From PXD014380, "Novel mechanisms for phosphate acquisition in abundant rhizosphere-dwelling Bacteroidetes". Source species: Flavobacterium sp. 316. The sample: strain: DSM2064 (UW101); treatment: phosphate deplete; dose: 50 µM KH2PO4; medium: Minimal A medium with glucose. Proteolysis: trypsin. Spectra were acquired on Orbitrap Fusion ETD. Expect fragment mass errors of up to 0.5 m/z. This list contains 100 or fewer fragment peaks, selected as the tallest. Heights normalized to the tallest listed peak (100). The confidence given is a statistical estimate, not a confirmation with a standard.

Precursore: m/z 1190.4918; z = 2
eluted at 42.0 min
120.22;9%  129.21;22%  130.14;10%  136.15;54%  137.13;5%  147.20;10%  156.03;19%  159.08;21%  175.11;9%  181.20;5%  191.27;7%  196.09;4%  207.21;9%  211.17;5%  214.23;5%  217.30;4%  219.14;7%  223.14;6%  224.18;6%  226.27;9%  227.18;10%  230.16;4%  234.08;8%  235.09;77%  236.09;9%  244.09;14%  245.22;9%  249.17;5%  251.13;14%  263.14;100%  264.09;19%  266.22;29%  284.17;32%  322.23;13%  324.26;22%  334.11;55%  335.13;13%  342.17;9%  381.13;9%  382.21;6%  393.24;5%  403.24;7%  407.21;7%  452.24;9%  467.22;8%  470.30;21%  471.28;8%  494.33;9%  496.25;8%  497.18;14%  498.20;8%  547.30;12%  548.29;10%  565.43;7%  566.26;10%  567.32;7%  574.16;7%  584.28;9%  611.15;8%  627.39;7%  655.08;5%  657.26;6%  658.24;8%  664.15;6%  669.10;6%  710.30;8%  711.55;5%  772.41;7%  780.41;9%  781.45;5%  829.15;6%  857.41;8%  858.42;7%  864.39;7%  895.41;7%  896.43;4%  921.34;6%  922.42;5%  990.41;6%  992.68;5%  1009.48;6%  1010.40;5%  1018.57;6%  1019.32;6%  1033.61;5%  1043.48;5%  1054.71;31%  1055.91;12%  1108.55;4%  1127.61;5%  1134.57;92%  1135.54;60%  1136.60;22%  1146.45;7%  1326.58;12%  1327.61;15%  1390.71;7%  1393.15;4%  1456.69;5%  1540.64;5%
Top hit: DFAYSYNEPM[Oxidation]HNDYFWHK, almost certain
Modified residues: oxidation on M10
Calculated monoisotopic mass: 2378.9691 Da
Bond coverage: 12 of 17
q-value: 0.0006
Source protein: GldK (pkn1_2, A0A1G5KD68)
Measured neutral mass: 2378.969 Da
Fragment annotation:
263.14	b(2)
235.09	a(2)
334.11	b(3)
136.15	imm. Y
284.17	y(2)
266.22	y(2)-18
470.30	y(3)
159.08	imm. W
497.18	b(4)
147.20	y(1)
566.26	b(5)-18
120.22	imm. F
780.41	y(5)
452.24	y(3)-18
584.28	b(5)
471.28	y(3) 13C
1146.45	y(8)
895.41	y(6)
1390.71	y(10)
1009.48	y(7)
990.41	b(8)
781.45	y(5) 13C
896.43	y(6) 13C